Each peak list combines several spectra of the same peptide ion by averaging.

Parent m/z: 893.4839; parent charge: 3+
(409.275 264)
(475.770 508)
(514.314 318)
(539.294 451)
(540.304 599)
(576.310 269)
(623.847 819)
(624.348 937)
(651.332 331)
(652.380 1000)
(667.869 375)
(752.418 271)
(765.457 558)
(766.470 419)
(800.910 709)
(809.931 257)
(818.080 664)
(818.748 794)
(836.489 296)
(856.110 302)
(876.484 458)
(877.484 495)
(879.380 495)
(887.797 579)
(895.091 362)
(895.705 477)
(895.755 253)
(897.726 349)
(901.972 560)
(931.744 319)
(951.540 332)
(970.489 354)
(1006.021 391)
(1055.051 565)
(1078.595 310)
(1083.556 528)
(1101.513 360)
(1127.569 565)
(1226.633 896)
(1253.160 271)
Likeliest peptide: IISISGPAHPSDGISPAQNAILHVQR
Match probability: 0.99
Alternative assignments: none found
Elemental formula: C117H192N36O36; Monoisotopic mass: 2677.4300 Da; Bonds covered: 14 of 25; Order not fixed by the main ion series: S3-S5, G6-P7, P10-S11, G13-S15, P16-A17, H23-R26
Marked peaks: 409.275 b4-18 | 475.770 y8^2 | 514.314 b5 | 539.294 y4 | 623.847 y11^2 | 624.348 y11^2 isotope | 652.380 y5 | 752.418 y14^2 | 765.457 y6 | 766.470 y6 isotope | 800.910 b17^2 | 809.931 y15^2 | 818.080 y24^3 | 836.489 y7 | 876.484 b9 | 877.484 b9 isotope | 887.797 prec-17^3 | 901.972 y17^2 | 970.489 y18^2 | 1006.021 y19^2 | 1078.595 y9 | 1226.633 y24^2

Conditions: organism=Zea mays. Fragmentation method: CID.